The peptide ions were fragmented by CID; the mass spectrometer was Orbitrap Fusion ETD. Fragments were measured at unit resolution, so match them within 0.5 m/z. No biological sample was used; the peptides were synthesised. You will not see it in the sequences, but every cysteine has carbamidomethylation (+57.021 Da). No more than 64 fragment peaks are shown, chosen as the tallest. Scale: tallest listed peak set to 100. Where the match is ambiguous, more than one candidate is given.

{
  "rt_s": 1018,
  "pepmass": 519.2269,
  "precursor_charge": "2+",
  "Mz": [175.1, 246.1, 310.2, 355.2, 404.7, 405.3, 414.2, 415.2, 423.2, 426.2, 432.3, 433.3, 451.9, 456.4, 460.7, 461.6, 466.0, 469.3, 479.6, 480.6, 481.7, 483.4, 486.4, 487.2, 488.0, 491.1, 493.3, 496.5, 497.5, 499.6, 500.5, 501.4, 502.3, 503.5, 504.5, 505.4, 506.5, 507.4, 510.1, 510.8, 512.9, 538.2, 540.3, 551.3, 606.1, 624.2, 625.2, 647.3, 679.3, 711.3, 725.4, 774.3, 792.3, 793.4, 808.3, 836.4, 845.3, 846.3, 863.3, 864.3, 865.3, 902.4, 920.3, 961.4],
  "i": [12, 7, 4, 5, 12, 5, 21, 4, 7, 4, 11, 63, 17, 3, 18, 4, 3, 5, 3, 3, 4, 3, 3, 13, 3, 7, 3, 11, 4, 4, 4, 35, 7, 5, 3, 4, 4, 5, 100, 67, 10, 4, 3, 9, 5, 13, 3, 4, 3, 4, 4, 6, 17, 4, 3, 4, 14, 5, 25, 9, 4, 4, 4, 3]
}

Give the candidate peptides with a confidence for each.
GDGPCHPAAGV - 99%

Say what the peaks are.
y2 at 175.1, y3 at 246.1, y5 at 414.2, y6 at 551.3, y7 at 711.3, y8 at 808.3, y8²⁺ at 404.7, y9²⁺ at 433.3, b5 at 487.2, b6 at 624.2, b8 at 792.3, b9 at 863.3, b9²⁺ at 432.3, b10 at 920.3, b10²⁺ at 460.7, b6-H2O at 606.1, b8-H2O at 774.3, b9-H2O at 845.3, b10-H2O at 902.4, b10-H2O²⁺ at 451.9, parent-H2O²⁺ at 510.1, y5 iso1 at 415.2, b6 iso1 at 625.2, b8 iso1 at 793.4, b9-H2O iso1 at 846.3, b9 iso1 at 864.3

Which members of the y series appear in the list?
y2, y3, y5, y6, y7, y8 and y9.

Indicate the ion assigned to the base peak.
The ion observed at m/z 510.1 is parent-H2O²⁺. It represents the whole peptide after loss of water.

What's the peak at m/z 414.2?
m/z 414.2 is y5: the last 5 residues (PAAGV), charge 1+.